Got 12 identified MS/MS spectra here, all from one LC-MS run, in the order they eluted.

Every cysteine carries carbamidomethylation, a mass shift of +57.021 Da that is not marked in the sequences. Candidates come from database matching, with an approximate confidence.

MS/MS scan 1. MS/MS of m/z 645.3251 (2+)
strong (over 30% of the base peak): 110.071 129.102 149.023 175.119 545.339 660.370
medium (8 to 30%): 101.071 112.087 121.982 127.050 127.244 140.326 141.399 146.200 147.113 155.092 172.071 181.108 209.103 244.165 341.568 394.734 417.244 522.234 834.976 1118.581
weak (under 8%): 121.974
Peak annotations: 175.119: y1+ +R, 417.244: y3+ +LE, 545.339: y4+ +K, 660.370: y5+ +D, 394.734: y6++ +K, 1118.581: y9+ +TDN, 172.071: b2+ +GN, 112.087: imm. R-NH3
Shortlist:
* GNTDNKDKLER (firm, 99%)
Mods: none | Chemical formula: C51H88N18O21 | Error: -1.2 ppm | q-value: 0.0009 | Residues the ladder does not order: G1-N2, T3-N5, L9-E10

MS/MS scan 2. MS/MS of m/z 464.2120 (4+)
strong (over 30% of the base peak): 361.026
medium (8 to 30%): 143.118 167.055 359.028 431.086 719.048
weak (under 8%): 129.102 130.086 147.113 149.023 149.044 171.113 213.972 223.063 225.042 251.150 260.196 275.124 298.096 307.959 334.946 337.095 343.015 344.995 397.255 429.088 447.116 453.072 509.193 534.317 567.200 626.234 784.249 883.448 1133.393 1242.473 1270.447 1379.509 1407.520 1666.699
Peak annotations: 147.113: y1+ +K, 260.196: y2+ +L, 397.255: y3+ +H, 534.317: y4+ +H, 883.448: y7+ +PHD, 171.113: b2+ +AV, 129.102: y1-H2O+, 130.086: y1-NH3+, 1666.699: y13-NH3+, 143.118: a2+
Shortlist:
* AVQQCHCSPHDHHLK (good, 90%)
Mods: only the fixed ones | Chemical formula: C76H116N28O23S2 | Error: -1.1 ppm | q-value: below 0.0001 | Protein match: Uncharacterized protein (C4Q310) | Organism: Schistosoma mansoni | Residues the ladder does not order: A1-V2, Q3-S8, P9-D11

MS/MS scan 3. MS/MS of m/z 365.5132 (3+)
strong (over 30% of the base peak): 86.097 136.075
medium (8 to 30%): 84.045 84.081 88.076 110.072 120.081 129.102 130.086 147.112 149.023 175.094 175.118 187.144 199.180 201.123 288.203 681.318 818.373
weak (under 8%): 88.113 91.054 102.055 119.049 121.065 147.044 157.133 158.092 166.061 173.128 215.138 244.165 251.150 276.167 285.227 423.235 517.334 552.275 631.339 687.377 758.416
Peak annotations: 175.118: y1+ +R, 276.167: y2+ +T, 423.235: y3+ +F, 552.275: y4+ +E, 681.318: y5+ +E, 818.373: y6+ +H, 158.092: y1-NH3+, 251.150: IH internal, 84.045: imm. E-H2O, 86.097: imm. L/I, 102.055: imm. E, 110.072: imm. H, 120.081: imm. F, 136.075: imm. Y
Shortlist:
* YIHEEFTR (firm, 99%)
Mods: none | Chemical formula: C50H71N13O15 | Error: -1.4 ppm | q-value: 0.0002 | Protein match: Putative centaurin alpha (A0A3Q0KKI3) | Organism: Schistosoma mansoni | Residues the ladder does not order: Y1-I2

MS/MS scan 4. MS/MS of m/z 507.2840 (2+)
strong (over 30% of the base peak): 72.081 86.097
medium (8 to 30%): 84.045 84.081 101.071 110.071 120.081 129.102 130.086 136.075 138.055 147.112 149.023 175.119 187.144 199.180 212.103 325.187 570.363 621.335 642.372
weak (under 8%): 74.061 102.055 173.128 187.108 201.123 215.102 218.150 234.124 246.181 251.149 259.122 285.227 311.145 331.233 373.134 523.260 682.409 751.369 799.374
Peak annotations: 147.112: y1+ +K, 246.181: y2+ +V, 682.409: y5+ +HIW, 129.102: y1-H2O+, 130.086: y1-NH3+, 72.081: imm. V, 84.081: imm. K-NH3, 86.097: imm. L/I, 110.071: imm. H
Shortlist:
* AM(+15.99)LHIWVK (good, 90%)
Mods: oxidation on M2 | Chemical formula: C48H76N12O10S | Error: +0.6 ppm | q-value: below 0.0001 | Protein match: EF-hand domain-containing protein (A0A5K4FCA5) | Organism: Schistosoma mansoni | Residues the ladder does not order: A1-L3, H4-W6

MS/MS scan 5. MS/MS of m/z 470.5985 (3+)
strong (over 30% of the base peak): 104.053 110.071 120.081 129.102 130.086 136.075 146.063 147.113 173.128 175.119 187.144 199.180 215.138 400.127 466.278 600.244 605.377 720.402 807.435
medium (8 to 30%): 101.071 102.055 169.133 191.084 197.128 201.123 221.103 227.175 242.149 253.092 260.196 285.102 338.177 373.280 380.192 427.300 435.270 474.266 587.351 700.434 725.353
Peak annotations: 147.113: y1+ +K, 260.196: y2+ +I, 373.280: y3+ +L, 187.144: y3++, 201.123: b2+ +SI, 600.244: b5+ +M(+15.99)HD, 129.102: y1-H2O+, 130.086: y1-NH3+, 173.128: a2+, 400.127: M(+15.99)HD internal, 101.071: imm. Q, 104.053: imm. M, 110.071: imm. H
Shortlist:
* SIM(+15.99)HDPVQILIK (good, 90%)
Mods: oxidation on M3 | Chemical formula: C63H108N16O18S | Error: -0.8 ppm | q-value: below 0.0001 | Protein match: RNA helicase (G4LXB6) | Organism: Schistosoma mansoni | Residues the ladder does not order: S1-I2, M3-D5, P6-I9
Likely also present: MSDGLFLR (2+, m/z 469.74): 175.119: y1+, 435.270: y3+, 605.377: y5+, 720.402: y6+, 807.435: y7+

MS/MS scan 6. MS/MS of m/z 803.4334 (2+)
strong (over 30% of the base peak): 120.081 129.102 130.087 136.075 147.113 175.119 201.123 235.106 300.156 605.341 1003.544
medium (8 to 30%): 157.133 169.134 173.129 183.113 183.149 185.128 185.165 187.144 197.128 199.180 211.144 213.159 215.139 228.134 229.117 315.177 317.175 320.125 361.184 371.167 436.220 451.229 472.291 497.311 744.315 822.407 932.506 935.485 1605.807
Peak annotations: 147.113: y1+ +K, 932.506: y9+, 1003.544: y10+ +A, 185.128: b2+ +LA, 300.156: b3+ +D, 129.102: y1-H2O+, 130.087: y1-NH3+, 201.123: y2-NH3+, 157.133: a2+, 228.134: GVA internal, 320.125: DFG internal, 120.081: imm. F
Shortlist:
* LADFGVAGQLSDTLAK (good, 90%)
Mods: none | Chemical formula: C71H116N18O24 | Error: +7.0 ppm | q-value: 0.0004 | Protein match: Serine/threonine-protein kinase cst-1 (A0A5K4FAW4) | Organism: Schistosoma mansoni | Residues the ladder does not order: L1-A2, F4-V6, G8-A15

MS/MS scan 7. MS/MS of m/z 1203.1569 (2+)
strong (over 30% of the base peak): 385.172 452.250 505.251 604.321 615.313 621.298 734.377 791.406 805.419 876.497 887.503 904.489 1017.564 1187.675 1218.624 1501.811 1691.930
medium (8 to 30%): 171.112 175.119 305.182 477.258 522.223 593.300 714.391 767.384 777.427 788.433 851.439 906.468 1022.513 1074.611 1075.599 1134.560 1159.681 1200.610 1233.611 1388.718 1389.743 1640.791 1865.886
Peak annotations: 305.182: y3+ +SAK, 452.250: y4+ +F, 615.313: y5+ +Y, 851.439: y7+ +HV, 1022.513: y9+ +GN, 1218.624: y11+ +PV, 1388.718: y13+ +GL, 1501.811: y14+ +L, 171.112: b2+ +LG, 805.419: b8+, 904.489: b9+ +V, 1017.564: b10+ +L, 1187.675: b12+ +GL, 1691.930: b17+, 1200.610: y11-H2O+, 777.427: a8+, 876.497: a9+, 1159.681: a12+, 385.172: PTAD internal, 505.251: PVGNH internal, 604.321: PVGNHV internal, 621.298: PTADHV internal
Shortlist:
* LGLPTADHVLGLPVGNHVYFSAK (firm, 99%)
Mods: none | Chemical formula: C112H173N29O30 | Error: +3.7 ppm | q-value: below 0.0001 | Protein match: NADH-cytochrome b5 reductase (G4LXR9) | Organism: Schistosoma mansoni | Residues the ladder does not order: L1-G2, L3-H8, G11-L12, P13-V14, G15-N16, S21-K23

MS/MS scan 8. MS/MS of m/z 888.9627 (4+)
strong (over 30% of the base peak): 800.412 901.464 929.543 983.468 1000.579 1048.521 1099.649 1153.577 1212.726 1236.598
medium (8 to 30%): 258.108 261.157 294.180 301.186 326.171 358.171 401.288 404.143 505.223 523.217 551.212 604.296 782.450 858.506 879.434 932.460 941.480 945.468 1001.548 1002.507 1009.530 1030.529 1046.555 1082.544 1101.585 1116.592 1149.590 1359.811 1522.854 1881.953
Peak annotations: 261.157: y3+ +GGK, 505.223: y5+ +DE, 604.296: y6+ +V, 800.412: y8+ +PV, 901.464: y9+ +T, 1048.521: y10+ +F, 358.171: b3+ +NKD, 983.468: b9+, 1082.544: b10+ +V, 1153.577: b11+ +A, 1881.953: b18+, 941.480: b18++, 1046.555: b20++ +PL, 1030.529: y10-H2O+, 932.460: b18-H2O++, 326.171: DPL internal
Shortlist:
* NKDPLNDSVVALLGDSKDPLVSNLFTPVVDEGGK (good, 90%)
Mods: none | Chemical formula: C156H254N40O54 | Error: -4.0 ppm | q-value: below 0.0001 | Protein match: Paramyosin (A0A3Q0KIL4) | Organism: Schistosoma mansoni | Residues the ladder does not order: N1-D3, P4-V9, L12-D18, P19-L20, V21-L24, P27-V28, D30-E31, G32-K34

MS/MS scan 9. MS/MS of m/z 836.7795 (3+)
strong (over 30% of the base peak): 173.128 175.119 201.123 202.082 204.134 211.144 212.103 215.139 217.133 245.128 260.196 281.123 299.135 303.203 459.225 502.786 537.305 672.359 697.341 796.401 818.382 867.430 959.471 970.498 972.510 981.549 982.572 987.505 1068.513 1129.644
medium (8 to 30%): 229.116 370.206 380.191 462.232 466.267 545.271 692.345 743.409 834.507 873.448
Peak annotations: 204.134: y2+ +GK, 303.203: y3+ +V, 466.267: y4+ +Y, 537.305: y5+ +A, 796.401: y8+ +AGM, 867.430: y9+ +A, 211.144: b2+ +LP, 987.505: b10+, 459.225: PFVD internal
Shortlist:
* LPFVDVATGSLGQGVSIAAGMAYVGK (good, 90%)
Mods: none | Chemical formula: C113H182N28O34S | Error: +2.9 ppm | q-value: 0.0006 | Residues the ladder does not order: L1-P2, F3-S10, L11-I17, A19-M21, G25-K26

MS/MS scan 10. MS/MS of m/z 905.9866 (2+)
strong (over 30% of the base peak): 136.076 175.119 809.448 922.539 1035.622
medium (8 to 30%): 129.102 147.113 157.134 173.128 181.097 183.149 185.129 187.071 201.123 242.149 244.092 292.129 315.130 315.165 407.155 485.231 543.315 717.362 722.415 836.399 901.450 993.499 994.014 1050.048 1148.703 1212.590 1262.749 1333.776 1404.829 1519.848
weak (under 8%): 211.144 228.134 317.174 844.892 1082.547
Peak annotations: 175.119: y1+ +R, 722.415: y6+, 809.448: y7+ +S, 922.539: y8+ +L, 1035.622: y9+ +I, 1148.703: y10+ +I, 1262.749: y11+ +N, 1333.776: y12+ +A, 1404.829: y13+ +A, 1519.848: y14+ +D, 292.129: b2+ +YQ, 407.155: b3+ +D, 173.128: LS-CO internal, 187.071: DA internal, 201.123: LS internal, 228.134: NI internal, 244.092: QD internal, 315.130: QDA internal, 136.076: imm. Y
Shortlist:
* YQDAANIILSYASLLR (firm, 99%)
Mods: none | Chemical formula: C82H131N21O25 | Error: -2.1 ppm | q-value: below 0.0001 | Protein match: Glycogen debranching enzyme (A0A3Q0KC14) | Organism: Schistosoma mansoni | Residues the ladder does not order: Y1-Q2, Y11-L15

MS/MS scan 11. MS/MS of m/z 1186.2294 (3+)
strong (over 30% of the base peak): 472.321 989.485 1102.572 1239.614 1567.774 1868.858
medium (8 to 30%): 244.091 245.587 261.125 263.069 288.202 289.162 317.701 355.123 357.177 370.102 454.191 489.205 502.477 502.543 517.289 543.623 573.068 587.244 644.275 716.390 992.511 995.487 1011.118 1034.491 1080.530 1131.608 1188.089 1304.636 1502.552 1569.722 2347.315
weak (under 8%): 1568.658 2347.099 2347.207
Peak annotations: 288.202: y2+ +IR, 472.321: y4+ +AI, 716.390: y6+ +ED, 989.485: y9+ +GTD, 1102.572: y10+ +L, 1239.614: y11+ +H, 1567.774: y15+, 1868.858: y17+ +WD, 244.091: QD internal, 263.069: DM(+15.99) internal, 357.177: QVE internal
Shortlist:
* SVVDM(+15.99)SQVEQDVEILWDAGEAHLGTDEDAIIR (good, 90%)
Mods: oxidation on M5 | Chemical formula: C151H238N40O57S | Error: -0.3 ppm | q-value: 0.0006 | Protein match: Annexin (A0A3Q0KHN3) | Organism: Schistosoma mansoni | Residues the ladder does not order: S1-L15, W16-D17, A18-A21, G24-D26, E27-D28, A29-I30, I31-R32

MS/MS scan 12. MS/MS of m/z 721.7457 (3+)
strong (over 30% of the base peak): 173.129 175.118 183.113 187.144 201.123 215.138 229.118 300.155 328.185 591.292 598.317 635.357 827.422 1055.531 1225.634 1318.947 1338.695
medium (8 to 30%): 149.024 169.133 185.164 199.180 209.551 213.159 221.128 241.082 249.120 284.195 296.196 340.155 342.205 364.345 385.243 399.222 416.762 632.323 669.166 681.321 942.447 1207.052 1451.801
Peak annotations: 591.292: y5+, 827.422: y7+ +HV, 942.447: y8+ +D, 1055.531: y9+ +I, 1225.634: y11+ +AV, 1451.801: y13+ +LI, 201.123: b2+ +VT, 385.243: b4+ +LA, 183.113: b2-H2O+, 296.196: b3-H2O+, 173.129: a2+, 284.195: IAV internal, 300.155: LAD internal, 328.185: DLV internal, 399.222: ADLV internal
Shortlist:
* VTLADLVLIAVIDHVTDLDK (good, 90%)
Mods: none | Chemical formula: C98H167N23O31 | Error: -2.1 ppm | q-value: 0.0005 | Residues the ladder does not order: V1-T2, L3-A4, D5-V7, A10-V11, H14-V15, T16-K20

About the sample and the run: The sample comes from Schistosoma mansoni. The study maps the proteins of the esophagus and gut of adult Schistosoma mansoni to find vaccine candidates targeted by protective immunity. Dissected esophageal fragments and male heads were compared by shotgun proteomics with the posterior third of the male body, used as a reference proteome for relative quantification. Conditions of this sample: material: male posterior third (back end); time: adult, 45 days after mouse infection; sex: male. The digesting enzyme was trypsin.